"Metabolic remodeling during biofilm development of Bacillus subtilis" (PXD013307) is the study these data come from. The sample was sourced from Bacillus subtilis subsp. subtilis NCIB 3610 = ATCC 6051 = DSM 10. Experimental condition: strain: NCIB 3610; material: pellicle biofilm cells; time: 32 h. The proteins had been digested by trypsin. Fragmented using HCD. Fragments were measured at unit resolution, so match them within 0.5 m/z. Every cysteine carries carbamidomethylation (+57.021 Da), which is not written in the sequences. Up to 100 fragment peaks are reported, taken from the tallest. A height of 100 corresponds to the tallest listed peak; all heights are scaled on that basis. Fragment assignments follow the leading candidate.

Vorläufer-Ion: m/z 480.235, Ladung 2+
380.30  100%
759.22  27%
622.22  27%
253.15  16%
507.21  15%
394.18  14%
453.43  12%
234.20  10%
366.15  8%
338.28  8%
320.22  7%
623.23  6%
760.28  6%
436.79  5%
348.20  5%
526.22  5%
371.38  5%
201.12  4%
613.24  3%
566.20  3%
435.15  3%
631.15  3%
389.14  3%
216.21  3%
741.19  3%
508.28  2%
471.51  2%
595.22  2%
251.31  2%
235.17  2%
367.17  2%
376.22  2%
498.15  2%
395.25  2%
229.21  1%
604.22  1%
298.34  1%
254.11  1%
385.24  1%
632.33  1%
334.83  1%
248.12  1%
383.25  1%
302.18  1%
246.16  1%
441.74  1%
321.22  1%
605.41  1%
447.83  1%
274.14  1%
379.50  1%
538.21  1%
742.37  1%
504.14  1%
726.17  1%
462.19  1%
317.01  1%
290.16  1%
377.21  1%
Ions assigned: 234.20 -> y(2)+ +SK, 394.18 -> y(3)+ +C, 507.21 -> y(4)+ +I, 622.22 -> y(5)+ +D, 759.22 -> y(6)+ +H, 380.30 -> y(6)++, 436.79 -> y(7)++ +I, 201.12 -> b(2)+ +SI, 338.28 -> b(3)+ +H, 453.43 -> b(4)+ +D, 566.20 -> b(5)+ +I, 216.21 -> y(2)-H2O+, 741.19 -> y(6)-H2O+, 320.22 -> b(3)-H2O+, 435.15 -> b(4)-H2O+, 395.25 -> y(3)+ 13C, 508.28 -> y(4)+ 13C, 623.23 -> y(5)+ 13C, 742.37 -> y(6)-H2O+ 13C, 760.28 -> y(6)+ 13C
Candidate peptides:
- SIHDICSK (confidence 0.99)
Elemental formula: C39H66N12O14S | Theoretical neutral mass: 958.4542 Da | Intensity explained: 74% | Backbone bonds with an ion: 6 of 7 | Protein's organism: Bacillus subtilis | Precursor neutral mass: 958.455 Da